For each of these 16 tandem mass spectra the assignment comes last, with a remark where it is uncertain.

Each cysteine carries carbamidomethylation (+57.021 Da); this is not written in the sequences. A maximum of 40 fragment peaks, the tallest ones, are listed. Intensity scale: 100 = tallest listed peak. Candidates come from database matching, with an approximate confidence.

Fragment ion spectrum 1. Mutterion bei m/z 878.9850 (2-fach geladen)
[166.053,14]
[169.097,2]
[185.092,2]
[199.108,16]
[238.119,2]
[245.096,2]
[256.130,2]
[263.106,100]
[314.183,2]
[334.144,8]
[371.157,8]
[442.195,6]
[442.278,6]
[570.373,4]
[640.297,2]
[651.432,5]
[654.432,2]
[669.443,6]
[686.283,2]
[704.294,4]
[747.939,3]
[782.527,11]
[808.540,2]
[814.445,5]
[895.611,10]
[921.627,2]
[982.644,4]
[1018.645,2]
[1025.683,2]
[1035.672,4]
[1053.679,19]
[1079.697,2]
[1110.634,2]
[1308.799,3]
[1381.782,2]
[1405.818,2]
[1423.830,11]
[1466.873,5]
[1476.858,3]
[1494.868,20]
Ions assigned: {"166.053": "y1", "169.097": "b2-NH3", "185.092": "int PS", "199.108": "y2-CH4SO", "238.119": "int SAP-H2O", "245.096": "y2-H2O", "256.130": "int SAP", "263.106": "y2", "314.183": "b4", "334.144": "y3", "371.157": "int PSAD", "442.195": "int PSADA", "442.278": "b5", "570.373": "b6", "640.297": "y7-CH4SO", "651.432": "b7-H2O", "669.443": "b7", "686.283": "y7-H2O", "704.294": "y7", "747.939": "b16^2", "782.527": "b8", "895.611": "b9", "982.644": "b10", "1025.683": "a11", "1035.672": "b11-H2O", "1053.679": "b11", "1308.799": "b14", "1405.818": "b15-H2O", "1423.830": "b15", "1466.873": "a16", "1476.858": "b16-H2O", "1494.868": "b16"}
Ranked matches:
  KGGAKKVIISAPSADAPM(+15.99) [0.99]

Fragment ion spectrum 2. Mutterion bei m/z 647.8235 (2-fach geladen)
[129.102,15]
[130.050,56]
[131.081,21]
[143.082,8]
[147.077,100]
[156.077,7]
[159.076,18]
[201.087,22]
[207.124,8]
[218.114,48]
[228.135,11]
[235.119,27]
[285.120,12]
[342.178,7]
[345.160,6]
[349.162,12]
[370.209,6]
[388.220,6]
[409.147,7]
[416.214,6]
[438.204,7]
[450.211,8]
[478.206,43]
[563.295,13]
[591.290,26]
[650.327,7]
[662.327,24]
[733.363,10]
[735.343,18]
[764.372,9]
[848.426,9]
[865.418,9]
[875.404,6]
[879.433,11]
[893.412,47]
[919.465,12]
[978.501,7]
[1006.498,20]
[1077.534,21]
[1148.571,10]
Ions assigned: {"130.050": "y1-NH3", "131.081": "a2", "143.082": "int AA", "147.077": "y1", "159.076": "b2", "201.087": "y2-NH3", "207.124": "int PH-CO", "218.114": "y2", "235.119": "int PH", "285.120": "b4-H2O", "349.162": "int PHN", "388.220": "a5", "416.214": "b5", "438.204": "b9-H2O^2", "478.206": "int PHNE", "591.290": "int PHNEI", "650.327": "b7", "662.327": "int PHNEIA", "764.372": "b8", "865.418": "a9", "875.404": "b9-H2O", "879.433": "y8", "893.412": "b9", "978.501": "a10", "1006.498": "b10", "1077.534": "b11", "1148.571": "b12"}
Ranked matches:
  SASGLPHNEIAAQ [0.99]

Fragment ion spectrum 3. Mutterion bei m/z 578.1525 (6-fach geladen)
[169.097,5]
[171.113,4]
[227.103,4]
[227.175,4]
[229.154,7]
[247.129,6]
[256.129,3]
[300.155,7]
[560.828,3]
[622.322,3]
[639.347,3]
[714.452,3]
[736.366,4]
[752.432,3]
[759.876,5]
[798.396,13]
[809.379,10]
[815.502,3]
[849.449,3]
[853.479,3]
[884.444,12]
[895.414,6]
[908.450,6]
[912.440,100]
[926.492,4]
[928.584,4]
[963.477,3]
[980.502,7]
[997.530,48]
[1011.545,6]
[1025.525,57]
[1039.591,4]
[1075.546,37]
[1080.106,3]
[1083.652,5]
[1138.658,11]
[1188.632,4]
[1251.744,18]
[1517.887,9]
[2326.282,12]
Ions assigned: {"169.097": "int PA", "171.113": "int AV", "227.103": "int PE", "227.175": "int II", "256.129": "int PAS", "622.322": "y6", "639.347": "int PELNGK", "736.366": "y7", "798.396": "b8", "849.449": "y8", "884.444": "a9", "895.414": "b9-NH3", "912.440": "b9", "997.530": "a10", "1011.545": "y10-CH4SO", "1025.525": "b10", "1075.546": "y10", "1188.632": "y11", "2326.282": "y24"}
Ranked matches:
  RDGRGAGQNIIPASTGAAKAVGKVIPELNGKLTGM(+15.99) [0.90]

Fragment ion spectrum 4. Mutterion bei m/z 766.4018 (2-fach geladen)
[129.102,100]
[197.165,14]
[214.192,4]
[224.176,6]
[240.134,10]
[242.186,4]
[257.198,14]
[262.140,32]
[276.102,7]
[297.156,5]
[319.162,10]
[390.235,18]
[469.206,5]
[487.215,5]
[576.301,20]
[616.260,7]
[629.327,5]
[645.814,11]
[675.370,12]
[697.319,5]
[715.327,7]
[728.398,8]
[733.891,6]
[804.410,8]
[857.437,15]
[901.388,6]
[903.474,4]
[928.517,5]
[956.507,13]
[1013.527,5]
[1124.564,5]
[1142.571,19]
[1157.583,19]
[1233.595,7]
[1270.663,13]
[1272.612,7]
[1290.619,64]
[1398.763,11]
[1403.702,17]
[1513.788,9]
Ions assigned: {"214.192": "a2", "224.176": "b2-H2O", "242.186": "b2", "257.198": "int KK", "262.140": "y2", "390.235": "y3", "576.301": "y5", "629.327": "b7", "645.814": "y13^2", "675.370": "y6", "728.398": "b8", "804.410": "y7", "857.437": "b9", "903.474": "y8", "928.517": "a10", "956.507": "b10", "1013.527": "b11", "1124.564": "b12-H2O", "1142.571": "b12", "1233.595": "y12", "1270.663": "b13", "1272.612": "y13-H2O", "1290.619": "y13", "1398.763": "b14", "1403.702": "y14"}
Ranked matches:
  KIGGGSEVEVGEKKD [0.99]

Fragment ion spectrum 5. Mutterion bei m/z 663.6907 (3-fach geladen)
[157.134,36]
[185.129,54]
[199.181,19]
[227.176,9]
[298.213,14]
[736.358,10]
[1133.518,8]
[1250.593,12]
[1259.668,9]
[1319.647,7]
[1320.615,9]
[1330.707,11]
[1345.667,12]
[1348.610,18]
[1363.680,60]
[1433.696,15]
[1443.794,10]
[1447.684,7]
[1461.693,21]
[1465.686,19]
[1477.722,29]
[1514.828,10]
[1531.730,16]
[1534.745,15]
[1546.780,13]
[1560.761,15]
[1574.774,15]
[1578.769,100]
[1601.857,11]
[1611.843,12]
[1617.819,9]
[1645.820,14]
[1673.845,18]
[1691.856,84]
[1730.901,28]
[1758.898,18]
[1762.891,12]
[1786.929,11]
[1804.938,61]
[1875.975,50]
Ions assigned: {"157.134": "a2", "185.129": "b2", "199.181": "int II-CO", "227.176": "int II", "298.213": "b3", "1345.667": "y13-H2O", "1363.680": "y13", "1477.722": "y14", "1560.761": "y15-H2O", "1578.769": "y15", "1673.845": "y16-H2O", "1691.856": "y16", "1730.901": "a17", "1758.898": "b17", "1786.929": "y17-H2O", "1804.938": "y17", "1875.975": "y18"}
Ranked matches:
  IAIITNPVNSTVPIASEVL with a calcium ion in place of two protons (+37.947 Da); the site is not settled [0.40]

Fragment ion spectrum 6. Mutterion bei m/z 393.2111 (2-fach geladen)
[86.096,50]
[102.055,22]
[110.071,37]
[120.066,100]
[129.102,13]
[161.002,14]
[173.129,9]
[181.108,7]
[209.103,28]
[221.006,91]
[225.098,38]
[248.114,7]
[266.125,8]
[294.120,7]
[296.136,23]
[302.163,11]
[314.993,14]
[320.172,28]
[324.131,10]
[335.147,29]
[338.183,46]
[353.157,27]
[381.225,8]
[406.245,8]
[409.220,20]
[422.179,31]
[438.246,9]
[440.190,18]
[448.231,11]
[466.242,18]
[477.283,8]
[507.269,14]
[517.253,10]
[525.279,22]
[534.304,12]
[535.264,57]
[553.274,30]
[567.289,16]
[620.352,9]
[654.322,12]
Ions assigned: {"86.096": "Imm-L/I", "102.055": "y1-H2O", "110.071": "Imm-H", "120.066": "y1", "173.129": "a2", "181.108": "int HA-CO", "209.103": "int HA", "225.098": "int SH", "266.125": "int HAG", "296.136": "int SHA", "320.172": "b3-H2O", "338.183": "b3", "353.157": "int SHAG", "381.225": "a4", "409.220": "b4", "438.246": "a5", "466.242": "b5", "525.279": "a6", "535.264": "b6-H2O", "553.274": "b6", "567.289": "y6-H2O", "654.322": "y7-H2O"}
Ranked matches:
  ISHAGSLT [0.99]

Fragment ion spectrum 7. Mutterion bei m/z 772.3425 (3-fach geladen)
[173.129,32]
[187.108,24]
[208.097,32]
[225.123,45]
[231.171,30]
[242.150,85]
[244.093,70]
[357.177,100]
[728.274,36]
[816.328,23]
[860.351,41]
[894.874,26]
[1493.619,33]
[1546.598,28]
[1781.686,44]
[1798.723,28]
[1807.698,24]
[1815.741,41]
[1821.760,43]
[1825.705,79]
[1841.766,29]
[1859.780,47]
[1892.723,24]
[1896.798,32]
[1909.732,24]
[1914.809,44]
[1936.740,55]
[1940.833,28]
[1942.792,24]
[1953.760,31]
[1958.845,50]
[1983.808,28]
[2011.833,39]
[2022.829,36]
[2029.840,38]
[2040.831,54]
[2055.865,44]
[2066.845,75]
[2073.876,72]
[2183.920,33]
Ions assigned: {"225.123": "b2-NH3", "231.171": "y2", "242.150": "b2", "244.093": "int QD", "357.177": "b3", "894.874": "y17^2", "1493.619": "b14", "1546.598": "y15", "1841.766": "y18-H2O", "1859.780": "y18", "1940.833": "y19-H2O", "1958.845": "y19", "1983.808": "b19", "2055.865": "y20-H2O", "2066.845": "b20-H2O", "2073.876": "y20", "2183.920": "b21"}
Ranked matches:
  IQDVANKANEEAGDGTTCATVL + a calcium ion in place of two protons (+37.947 Da) (site open) [0.40]

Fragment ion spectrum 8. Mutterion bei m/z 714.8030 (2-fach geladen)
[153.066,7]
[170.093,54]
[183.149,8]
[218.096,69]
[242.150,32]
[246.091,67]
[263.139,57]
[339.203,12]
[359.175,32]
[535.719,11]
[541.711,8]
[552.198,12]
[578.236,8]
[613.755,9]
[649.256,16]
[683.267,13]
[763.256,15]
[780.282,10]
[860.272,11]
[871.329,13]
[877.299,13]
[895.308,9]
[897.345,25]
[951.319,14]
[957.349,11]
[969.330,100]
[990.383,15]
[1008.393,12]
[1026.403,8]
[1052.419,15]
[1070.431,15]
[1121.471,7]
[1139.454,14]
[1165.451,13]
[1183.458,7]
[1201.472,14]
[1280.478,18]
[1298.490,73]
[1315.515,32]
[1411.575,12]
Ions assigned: {"218.096": "a2", "246.091": "b2", "359.175": "b3", "951.319": "b9-H2O", "957.349": "y9", "969.330": "b9", "1052.419": "y10-H2O", "1070.431": "y10", "1165.451": "b11-H2O", "1183.458": "b11", "1280.478": "b12-NH3"}
Ranked matches:
  NMILDDGGDLTNL with a calcium ion in place of two protons (+37.947 Da) (unlocalised) [0.40]

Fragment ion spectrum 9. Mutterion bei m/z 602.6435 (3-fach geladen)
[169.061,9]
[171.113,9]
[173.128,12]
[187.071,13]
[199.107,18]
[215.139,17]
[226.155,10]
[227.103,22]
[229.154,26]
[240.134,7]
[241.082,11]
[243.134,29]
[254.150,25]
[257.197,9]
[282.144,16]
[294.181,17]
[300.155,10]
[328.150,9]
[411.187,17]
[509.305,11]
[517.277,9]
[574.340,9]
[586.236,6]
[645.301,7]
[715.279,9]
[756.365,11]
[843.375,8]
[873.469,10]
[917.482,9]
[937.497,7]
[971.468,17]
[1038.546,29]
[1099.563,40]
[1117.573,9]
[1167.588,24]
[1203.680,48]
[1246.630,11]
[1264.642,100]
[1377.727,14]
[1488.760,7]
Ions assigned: {"169.061": "b2-H2O", "171.113": "int GL", "187.071": "b2", "199.107": "int PE-CO", "215.139": "int LE-CO", "227.103": "int PE", "243.134": "int LE", "257.197": "int KK", "282.144": "b3-H2O", "294.181": "y2", "300.155": "b3", "328.150": "int PET", "411.187": "b4-H2O", "586.236": "int PETEE", "715.279": "int PETEEE", "937.497": "y7", "1038.546": "y8", "1167.588": "y9", "1246.630": "y10-H2O", "1264.642": "y10", "1377.727": "y11", "1488.760": "y12-H2O"}
Ranked matches:
  EGLELPETEEEKKKF [0.99]

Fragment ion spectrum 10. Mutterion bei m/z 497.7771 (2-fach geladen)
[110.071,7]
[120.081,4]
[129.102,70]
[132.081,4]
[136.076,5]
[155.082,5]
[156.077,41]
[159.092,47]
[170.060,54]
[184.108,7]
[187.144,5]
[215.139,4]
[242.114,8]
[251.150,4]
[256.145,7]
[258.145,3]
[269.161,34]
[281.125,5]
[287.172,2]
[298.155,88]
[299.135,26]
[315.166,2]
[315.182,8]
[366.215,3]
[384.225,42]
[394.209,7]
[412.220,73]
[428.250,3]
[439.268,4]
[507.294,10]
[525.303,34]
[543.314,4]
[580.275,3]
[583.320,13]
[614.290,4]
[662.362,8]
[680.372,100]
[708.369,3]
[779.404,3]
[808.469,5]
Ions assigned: {"110.071": "Imm-H", "155.082": "int PG", "156.077": "y1", "159.092": "Imm-W", "242.114": "int PGS", "251.150": "y2-H2O", "258.145": "int SGI", "269.161": "y2", "298.155": "b2-NH3", "299.135": "int PGSG", "315.166": "int GSGI", "315.182": "b2", "412.220": "int PGSGI", "439.268": "y4", "525.303": "int PGSGII", "583.320": "y6", "662.362": "y7-H2O", "680.372": "y7", "808.469": "y8"}
Ranked matches:
  WKPGSGIIH [0.99]

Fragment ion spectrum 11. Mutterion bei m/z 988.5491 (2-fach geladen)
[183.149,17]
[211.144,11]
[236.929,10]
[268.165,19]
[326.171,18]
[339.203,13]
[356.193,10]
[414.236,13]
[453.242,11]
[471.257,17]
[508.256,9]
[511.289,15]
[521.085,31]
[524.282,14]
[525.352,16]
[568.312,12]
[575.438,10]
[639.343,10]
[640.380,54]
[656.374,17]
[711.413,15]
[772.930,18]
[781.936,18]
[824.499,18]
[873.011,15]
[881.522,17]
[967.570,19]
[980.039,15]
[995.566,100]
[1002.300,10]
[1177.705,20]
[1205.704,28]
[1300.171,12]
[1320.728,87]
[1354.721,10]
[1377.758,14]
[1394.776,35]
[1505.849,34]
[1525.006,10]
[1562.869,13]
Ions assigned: {"183.149": "int PI-CO", "211.144": "int PI", "268.165": "int GPI", "326.171": "int PID", "339.203": "int GPIA", "356.193": "int ALGN", "414.236": "y4", "471.257": "y5", "511.289": "int PIDGK", "525.352": "b5", "568.312": "int PIDGKG", "639.343": "y7-NH3", "640.380": "b6", "656.374": "y7", "711.413": "b7", "772.930": "b16-H2O^2", "781.936": "b16^2", "824.499": "b8", "881.522": "b9", "967.570": "a10", "980.039": "prec-NH3^2", "995.566": "b10", "1177.705": "a12", "1205.704": "b12", "1320.728": "b13", "1377.758": "b14", "1505.849": "b15", "1562.869": "b16"}
Ranked matches:
  LGRVVDALGNPIDGKGPIAN [0.99]

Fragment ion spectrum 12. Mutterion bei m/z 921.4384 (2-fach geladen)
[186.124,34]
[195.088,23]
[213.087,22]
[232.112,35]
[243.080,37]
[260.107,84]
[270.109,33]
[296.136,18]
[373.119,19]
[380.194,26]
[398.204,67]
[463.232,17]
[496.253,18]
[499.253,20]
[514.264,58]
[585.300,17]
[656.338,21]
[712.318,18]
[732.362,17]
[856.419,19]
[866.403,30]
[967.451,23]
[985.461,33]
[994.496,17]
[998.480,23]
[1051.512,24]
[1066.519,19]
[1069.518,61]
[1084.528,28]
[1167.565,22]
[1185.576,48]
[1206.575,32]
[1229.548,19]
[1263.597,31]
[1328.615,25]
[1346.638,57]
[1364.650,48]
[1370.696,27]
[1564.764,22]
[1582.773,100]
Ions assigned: {"186.124": "int GK", "195.088": "int HG", "213.087": "int PD", "232.112": "a2", "260.107": "b2", "270.109": "int PDG", "296.136": "int HGT", "373.119": "int CPD", "398.204": "int PDGK", "496.253": "y5-H2O", "499.253": "int PDGKT", "514.264": "y5", "585.300": "y6", "656.338": "y7", "856.419": "y9", "967.451": "y10-H2O", "985.461": "y10", "1066.519": "y11-H2O", "1084.528": "y11", "1167.565": "y12-H2O", "1185.576": "y12", "1328.615": "b13", "1370.696": "y14", "1564.764": "y16-H2O", "1582.773": "y16"}
Ranked matches:
  VCPDGKTVEAEAAHGTVT [0.99]

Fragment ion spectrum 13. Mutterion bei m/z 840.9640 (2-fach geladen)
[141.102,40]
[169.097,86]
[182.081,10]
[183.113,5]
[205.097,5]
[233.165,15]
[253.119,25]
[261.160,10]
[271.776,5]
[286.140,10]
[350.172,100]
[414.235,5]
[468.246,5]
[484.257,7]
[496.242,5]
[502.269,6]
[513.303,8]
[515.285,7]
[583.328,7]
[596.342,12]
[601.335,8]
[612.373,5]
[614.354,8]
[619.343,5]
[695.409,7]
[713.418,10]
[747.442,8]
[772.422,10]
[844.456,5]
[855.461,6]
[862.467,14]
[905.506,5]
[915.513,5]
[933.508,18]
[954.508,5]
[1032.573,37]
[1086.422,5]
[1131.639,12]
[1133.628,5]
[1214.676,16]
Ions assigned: {"141.102": "int PA-CO", "169.097": "int PA", "182.081": "y1", "233.165": "a2", "253.119": "y2", "261.160": "b2", "286.140": "int DAV", "350.172": "y3", "414.235": "int VKDA", "502.269": "b5-H2O", "601.335": "b6-H2O", "619.343": "b6", "747.442": "b7", "844.456": "b8-H2O", "862.467": "b8", "905.506": "a9", "933.508": "b9", "1032.573": "b10", "1131.639": "b11", "1214.676": "b12-H2O"}
Ranked matches:
  FLGTTVKDAVVTVPAY [0.99]

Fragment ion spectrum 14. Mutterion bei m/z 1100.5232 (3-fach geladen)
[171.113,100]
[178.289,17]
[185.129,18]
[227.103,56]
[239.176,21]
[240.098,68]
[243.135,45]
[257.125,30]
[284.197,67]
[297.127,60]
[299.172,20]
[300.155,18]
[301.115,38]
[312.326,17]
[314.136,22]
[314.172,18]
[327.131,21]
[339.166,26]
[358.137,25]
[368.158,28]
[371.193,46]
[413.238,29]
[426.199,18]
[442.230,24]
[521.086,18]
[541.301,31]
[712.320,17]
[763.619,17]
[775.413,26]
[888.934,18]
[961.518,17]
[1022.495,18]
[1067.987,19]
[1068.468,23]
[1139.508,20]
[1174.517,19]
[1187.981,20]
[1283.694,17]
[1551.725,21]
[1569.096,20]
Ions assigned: {"171.113": "b2", "284.197": "b3", "297.127": "y2", "299.172": "int QGI", "301.115": "int GDQ", "314.136": "int SPE", "314.172": "int ALE", "358.137": "int GDQG", "371.193": "int LEQ", "413.238": "b4", "442.230": "int ALEQ", "541.301": "b5"}
Ranked matches:
  VALEQQSPEIAAGVHVDKDSDDVGAGDQGIMF isolated at M+1 [0.60]

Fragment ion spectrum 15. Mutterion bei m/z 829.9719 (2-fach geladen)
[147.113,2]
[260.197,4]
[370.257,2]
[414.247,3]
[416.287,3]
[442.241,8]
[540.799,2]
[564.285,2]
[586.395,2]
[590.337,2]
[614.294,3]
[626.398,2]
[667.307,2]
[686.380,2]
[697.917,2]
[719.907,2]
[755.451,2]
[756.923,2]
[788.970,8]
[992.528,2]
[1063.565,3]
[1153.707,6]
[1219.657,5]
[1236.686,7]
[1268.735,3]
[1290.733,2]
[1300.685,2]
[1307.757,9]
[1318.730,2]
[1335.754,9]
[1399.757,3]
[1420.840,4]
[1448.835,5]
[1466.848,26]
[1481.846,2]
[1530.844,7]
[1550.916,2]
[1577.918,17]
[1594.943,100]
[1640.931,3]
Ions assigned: {"147.113": "y1", "260.197": "y2", "414.247": "a4", "416.287": "y4", "442.241": "b4", "564.285": "b10-NH3^2", "586.395": "y6", "756.923": "b14^2", "1153.707": "y11-CH4SO", "1236.686": "b12-CH4SO", "1268.735": "y12-CH4SO", "1300.685": "b12", "1335.754": "b13-CH4SO", "1399.757": "b13", "1448.835": "b14-CH4SO"}
Ranked matches:
  AVRDM(+15.99)RQTVAVGVIK [0.90]

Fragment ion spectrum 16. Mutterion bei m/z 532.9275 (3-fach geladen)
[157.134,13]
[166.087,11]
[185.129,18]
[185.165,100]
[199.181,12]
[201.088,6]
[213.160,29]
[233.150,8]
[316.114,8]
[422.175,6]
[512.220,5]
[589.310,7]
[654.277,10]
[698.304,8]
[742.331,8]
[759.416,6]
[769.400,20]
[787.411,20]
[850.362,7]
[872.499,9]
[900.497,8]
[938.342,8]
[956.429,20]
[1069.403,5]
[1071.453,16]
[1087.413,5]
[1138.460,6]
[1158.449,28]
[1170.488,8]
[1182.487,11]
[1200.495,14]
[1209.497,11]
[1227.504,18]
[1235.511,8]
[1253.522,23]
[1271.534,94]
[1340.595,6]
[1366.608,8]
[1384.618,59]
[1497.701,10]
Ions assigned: {"157.134": "int IA-CO", "185.129": "int IA", "185.165": "a2", "201.088": "int AE", "213.160": "b2", "233.150": "y2", "316.114": "int AED", "742.331": "y7", "956.429": "y9", "1071.453": "y10", "1182.487": "y11-H2O", "1200.495": "y11", "1253.522": "y12-H2O", "1271.534": "y12", "1366.608": "y13-H2O", "1384.618": "y13", "1497.701": "y14"}
Ranked matches:
  VIIAEDVDGEALTTL and a calcium ion in place of two protons (+37.947 Da), position not fixed by the fragments [0.90]

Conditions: Derived from Caenorhabditis elegans. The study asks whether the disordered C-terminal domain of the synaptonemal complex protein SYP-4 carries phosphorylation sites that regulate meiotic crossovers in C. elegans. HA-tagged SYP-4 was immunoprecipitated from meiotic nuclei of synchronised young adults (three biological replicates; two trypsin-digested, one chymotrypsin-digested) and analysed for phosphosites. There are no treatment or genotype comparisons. Digested with chymotrypsin.